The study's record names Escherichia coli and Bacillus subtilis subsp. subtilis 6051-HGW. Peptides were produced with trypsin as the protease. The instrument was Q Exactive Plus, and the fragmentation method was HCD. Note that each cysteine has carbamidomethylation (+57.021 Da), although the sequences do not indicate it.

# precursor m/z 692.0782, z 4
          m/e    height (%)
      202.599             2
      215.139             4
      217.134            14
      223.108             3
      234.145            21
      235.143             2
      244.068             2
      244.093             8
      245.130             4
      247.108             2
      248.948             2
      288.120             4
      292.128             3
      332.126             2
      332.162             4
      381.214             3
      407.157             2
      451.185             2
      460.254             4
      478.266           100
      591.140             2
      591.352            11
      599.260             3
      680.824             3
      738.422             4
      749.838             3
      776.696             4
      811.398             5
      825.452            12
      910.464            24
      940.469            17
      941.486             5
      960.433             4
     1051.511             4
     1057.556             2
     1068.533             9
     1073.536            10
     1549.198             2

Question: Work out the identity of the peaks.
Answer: y2 +SK (234.145), y3 +F (381.214), y4 +P (478.266), y5 +I (591.352), y6 +F (738.422), y7 +S (825.452), y8 +D (940.469), y9 +Q (1068.533), b2 +IT (215.139), b8 (811.398), b9 +V (910.464), b10 +Y (1073.536), b13^2 +TAD (680.824), y4-H2O (460.254), y9-NH3 (1051.511), internal PF-CO (217.134), internal QD (244.093), internal PF (245.130), internal TAD (288.120), internal YQ (292.128), internal PFS (332.162), internal YQD (407.157), internal YTAD (451.185)

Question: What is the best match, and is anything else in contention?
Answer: ITDGSHTVVYTADSSYQDSFIPFSK
Probability correct: 99%
Runners-up: none